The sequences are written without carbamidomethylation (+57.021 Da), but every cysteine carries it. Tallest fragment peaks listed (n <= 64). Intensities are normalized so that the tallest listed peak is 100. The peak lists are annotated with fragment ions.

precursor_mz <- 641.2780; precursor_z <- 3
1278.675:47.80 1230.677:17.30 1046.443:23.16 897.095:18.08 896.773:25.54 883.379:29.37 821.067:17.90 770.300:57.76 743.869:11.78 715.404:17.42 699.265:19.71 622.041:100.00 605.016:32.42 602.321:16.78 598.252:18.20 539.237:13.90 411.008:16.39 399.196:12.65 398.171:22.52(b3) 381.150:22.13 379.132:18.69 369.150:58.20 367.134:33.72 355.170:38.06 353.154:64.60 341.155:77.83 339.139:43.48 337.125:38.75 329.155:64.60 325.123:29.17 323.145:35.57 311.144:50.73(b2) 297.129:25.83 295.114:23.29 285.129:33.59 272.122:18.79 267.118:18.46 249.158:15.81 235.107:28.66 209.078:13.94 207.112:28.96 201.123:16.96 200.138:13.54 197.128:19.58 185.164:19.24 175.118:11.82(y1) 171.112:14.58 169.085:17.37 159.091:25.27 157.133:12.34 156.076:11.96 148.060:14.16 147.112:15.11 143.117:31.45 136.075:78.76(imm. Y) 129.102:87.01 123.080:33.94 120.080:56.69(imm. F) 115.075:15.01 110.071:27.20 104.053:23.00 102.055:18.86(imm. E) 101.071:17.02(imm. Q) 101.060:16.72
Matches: {"FYSVPSFPECSSQCAR": "60%"}

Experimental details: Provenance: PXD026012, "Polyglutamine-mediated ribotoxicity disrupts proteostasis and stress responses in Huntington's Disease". Organisms in this study: Homo sapiens and Mus musculus. Polysome or detergent-resistant aggregate proteins precipitated with methanol-chloroform, reduced, alkylated and trypsin digested in urea. Peptides were separated by nanoLC on a C18 EASY-Spray column and analysed by data-dependent MS/MS on a Q Exactive Plus or Orbitrap Elite. Conditions of this sample: method: HCD, Orbitrap MS/MS peak list (MaxQuant). Digestion enzyme: trypsin. The peak lists were processed by MaxQuant, which moves fragments of known charge to their 1+ m/z.